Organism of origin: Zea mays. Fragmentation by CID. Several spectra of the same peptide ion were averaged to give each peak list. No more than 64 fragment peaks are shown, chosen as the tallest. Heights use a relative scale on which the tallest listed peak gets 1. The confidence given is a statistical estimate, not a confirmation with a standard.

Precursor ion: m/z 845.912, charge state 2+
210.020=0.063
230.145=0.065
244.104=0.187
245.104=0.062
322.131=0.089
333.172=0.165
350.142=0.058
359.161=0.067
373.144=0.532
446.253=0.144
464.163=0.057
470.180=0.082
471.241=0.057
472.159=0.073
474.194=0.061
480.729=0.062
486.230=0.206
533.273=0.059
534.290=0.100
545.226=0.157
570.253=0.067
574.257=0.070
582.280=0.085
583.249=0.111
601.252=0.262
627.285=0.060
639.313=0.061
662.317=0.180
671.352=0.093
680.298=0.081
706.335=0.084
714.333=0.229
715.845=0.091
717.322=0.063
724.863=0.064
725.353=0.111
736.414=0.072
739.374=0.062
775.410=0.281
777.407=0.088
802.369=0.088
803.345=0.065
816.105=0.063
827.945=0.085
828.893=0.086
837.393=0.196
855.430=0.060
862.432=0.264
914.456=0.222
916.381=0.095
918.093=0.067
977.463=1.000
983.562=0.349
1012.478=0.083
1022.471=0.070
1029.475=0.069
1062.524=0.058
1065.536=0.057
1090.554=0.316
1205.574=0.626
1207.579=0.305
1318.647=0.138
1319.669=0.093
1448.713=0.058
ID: GWEIDIDSLESIADK - 99%
Modifications: none
Elemental formula: C74H115N17O28
Matched intensity: 60%
Bond coverage: 11 of 14
Residues whose order the peaks leave open: G1-W2, A13-K15
What each peak is: 244.104 is b2, 245.104 is y2-NH3, 333.172 is y3, 373.144 is b3, 446.253 is y4, 471.241 is internal EIDI, 480.729 is y9-NH3^2, 486.230 is b4, 533.273 is y5, 583.249 is b5-H2O, 601.252 is b5, 662.317 is y6, 714.333 is b6, 715.845 is y13-NH3^2, 775.410 is y7, 837.393 is precursor-NH3^2, 862.432 is y8, 916.381 is b8, 977.463 is y9, 1029.475 is b9, 1090.554 is y10, 1205.574 is y11, 1318.647 is y12, 1319.669 is y12+i